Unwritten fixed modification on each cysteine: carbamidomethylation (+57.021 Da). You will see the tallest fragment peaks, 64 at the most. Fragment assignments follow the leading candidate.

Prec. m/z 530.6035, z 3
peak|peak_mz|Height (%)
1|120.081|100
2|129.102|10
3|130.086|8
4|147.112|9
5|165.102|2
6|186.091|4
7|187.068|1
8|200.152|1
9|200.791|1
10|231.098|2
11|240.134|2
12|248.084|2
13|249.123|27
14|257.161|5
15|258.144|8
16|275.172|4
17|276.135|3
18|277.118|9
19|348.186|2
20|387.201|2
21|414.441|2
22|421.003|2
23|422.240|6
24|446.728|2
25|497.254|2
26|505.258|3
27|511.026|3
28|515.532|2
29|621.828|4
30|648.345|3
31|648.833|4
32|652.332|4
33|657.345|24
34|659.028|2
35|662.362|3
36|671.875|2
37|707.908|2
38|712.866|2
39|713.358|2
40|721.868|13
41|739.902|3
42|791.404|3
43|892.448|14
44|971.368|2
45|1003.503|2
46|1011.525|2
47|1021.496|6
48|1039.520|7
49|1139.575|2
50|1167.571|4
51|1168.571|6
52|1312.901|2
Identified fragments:
120.08	Imm-F
129.10	y1-H2O
130.09	y1-NH3
147.11	y1
231.10	int. TE
249.12	a2
257.16	y2-H2O
258.14	y2-NH3
275.17	y2
276.14	int. FQ
277.12	b2
422.24	y3
621.83	y10++
648.35	y11-H2O++
648.83	y11-NH3++
652.33	y5
657.35	y11++
712.87	y12-H2O++
721.87	y12++
1011.53	a9
1039.52	b9
1168.57	b10
Assignment: FEAFRSSITEFQK (confidence 0.99)
Modified residues: none
Molecular formula: C73H108N18O22
Precursor mass error: +0.1 ppm
Cleavages seen: 8 of 12
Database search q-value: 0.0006
Neutral mass: 1588.789 Da
Order not fixed by the main ion series: F4-I8

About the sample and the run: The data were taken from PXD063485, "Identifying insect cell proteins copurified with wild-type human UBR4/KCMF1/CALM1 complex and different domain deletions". Sampled organism(s): Trichoplusia ni. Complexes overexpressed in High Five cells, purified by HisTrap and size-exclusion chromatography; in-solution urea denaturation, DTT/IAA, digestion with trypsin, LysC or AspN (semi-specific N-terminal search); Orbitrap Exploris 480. Recorded for this sample: strain: High Five cells; material: purified recombinant human UBR4/KCMF1/CALM1 complex with copurified insect proteins; extract: HisTrap affinity and size-exclusion purification. The protease used was trypsin. Spectra from Orbitrap Exploris 480, fragmentation method HCD.